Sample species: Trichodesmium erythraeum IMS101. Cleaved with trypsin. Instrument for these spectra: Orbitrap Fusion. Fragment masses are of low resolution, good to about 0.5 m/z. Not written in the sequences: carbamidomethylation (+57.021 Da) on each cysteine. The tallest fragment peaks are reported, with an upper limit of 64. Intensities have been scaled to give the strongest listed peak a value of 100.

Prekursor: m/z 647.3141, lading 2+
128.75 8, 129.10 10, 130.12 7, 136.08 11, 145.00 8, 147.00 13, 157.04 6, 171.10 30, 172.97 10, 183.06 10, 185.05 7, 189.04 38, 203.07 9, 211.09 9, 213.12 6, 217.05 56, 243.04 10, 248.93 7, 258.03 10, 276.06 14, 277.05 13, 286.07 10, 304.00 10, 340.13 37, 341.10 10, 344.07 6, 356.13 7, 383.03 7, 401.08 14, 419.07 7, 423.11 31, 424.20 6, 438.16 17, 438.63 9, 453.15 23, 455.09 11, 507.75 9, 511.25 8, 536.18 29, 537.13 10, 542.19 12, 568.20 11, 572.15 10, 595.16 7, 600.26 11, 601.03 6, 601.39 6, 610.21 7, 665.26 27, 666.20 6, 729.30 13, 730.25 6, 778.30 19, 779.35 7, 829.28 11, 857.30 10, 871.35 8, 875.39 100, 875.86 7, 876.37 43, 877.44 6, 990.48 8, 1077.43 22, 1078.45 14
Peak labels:
147.00 y1
189.04 a2
217.05 b2
258.03 y2-H2O
276.06 y2 or a3
286.07 b3-H2O
304.00 b3
401.08 b4-H2O
419.07 b4
423.11 y3
424.20 y3 M+1
438.16 y7(2+)
536.18 y4
537.13 y4 M+1
665.26 y5
666.20 y5 M+1
778.30 y6
779.35 y6 M+1
871.35 b8
875.39 y7
990.48 y8
1077.43 y9
1078.45 y9 M+1
Sequence: TDSDPLELFEK
Est. probability: 99%
PTMs: none
Calculated monoisotopic mass: 1292.6136 Da
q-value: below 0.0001
Organism: Trichodesmium erythraeum
Residues whose order the peaks leave open: T1-D2, F9-E10